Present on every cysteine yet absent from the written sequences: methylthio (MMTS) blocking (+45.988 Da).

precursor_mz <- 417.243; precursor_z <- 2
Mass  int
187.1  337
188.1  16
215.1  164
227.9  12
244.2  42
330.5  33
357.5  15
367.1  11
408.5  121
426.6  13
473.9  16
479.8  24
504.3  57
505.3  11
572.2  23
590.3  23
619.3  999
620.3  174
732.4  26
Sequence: TLDFLPK
Est. probability: 99%
Chemical formula: C40H64N8O11; Monoisotopic mass: 832.4695 Da; Matched intensity: 93%; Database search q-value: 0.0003
Peaks accounted for: 187.1: a2 | 215.1: b2 | 244.2: y2 | 408.5: parent-H2O++ | 504.3: y4 | 505.3: y4 isotope | 572.2: b5-H2O | 590.3: b5 | 619.3: y5 | 620.3: y5 isotope | 732.4: y6

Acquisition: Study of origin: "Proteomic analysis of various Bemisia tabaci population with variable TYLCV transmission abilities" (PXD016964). The sample was prepared from Bemisia tabaci. The sample: material: whole adult insects; medium: cotton seedlings. The enzyme used for digestion was trypsin. The measurements were made on LTQ Orbitrap Velos. Expect fragment mass errors of up to 0.5 m/z.